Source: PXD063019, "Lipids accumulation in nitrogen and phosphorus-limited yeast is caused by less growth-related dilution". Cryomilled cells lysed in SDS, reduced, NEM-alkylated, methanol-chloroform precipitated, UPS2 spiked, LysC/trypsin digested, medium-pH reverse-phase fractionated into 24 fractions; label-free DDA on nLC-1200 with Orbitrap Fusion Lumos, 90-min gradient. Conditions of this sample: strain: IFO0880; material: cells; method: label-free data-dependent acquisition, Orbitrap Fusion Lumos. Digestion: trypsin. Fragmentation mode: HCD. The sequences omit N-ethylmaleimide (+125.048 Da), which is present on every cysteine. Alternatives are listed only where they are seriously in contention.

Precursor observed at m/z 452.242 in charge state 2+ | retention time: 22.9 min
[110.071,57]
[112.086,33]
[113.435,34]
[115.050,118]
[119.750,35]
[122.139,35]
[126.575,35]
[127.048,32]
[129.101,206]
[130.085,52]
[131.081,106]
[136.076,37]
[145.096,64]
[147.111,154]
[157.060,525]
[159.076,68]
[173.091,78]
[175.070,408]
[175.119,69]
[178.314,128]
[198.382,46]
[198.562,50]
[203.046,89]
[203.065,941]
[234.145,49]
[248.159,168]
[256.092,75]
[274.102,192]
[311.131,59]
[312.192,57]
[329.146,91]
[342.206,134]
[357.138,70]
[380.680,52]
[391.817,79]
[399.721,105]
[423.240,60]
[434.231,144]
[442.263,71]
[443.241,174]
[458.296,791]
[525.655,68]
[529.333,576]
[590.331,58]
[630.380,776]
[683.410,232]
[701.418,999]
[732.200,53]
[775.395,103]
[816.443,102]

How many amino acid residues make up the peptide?
Residues: 9.

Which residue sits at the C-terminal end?
That is lysine (K).

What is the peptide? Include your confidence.
SDATAPLTK (99%)

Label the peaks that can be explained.
y7 701.418 | b2 203.065 | y4 458.296 | y6 630.380 | y5 529.333 | a2 175.070 | y7-H2O 683.410 | y1-H2O 129.101 | b3 274.102 | precursor-H2O++ 443.241 | y2 248.159 | y1 147.111 | y7-H2O++ 342.206 | y8-H2O++ 399.721 | y8 816.443 | int AT 173.091 | b3-H2O 256.092 | b4-H2O 357.138 | int AT-CO 145.096 | int PLT 312.192 | y1-NH3 130.085

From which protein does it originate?
RHTO0S06e10528g1_1 (RHTO0S_06e10528g, A0A061AWY2, Rhodotorula toruloides), residues 229 to 237 (not unique: other genes encoding it, 2).

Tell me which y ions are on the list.
y1, y2, y4, y5, y6, y7 and y8.

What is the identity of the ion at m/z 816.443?
The peak at m/z 816.443 belongs to y8, i.e. the last 8 residues (DATAPLTK), charge 1+.

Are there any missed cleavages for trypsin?
None.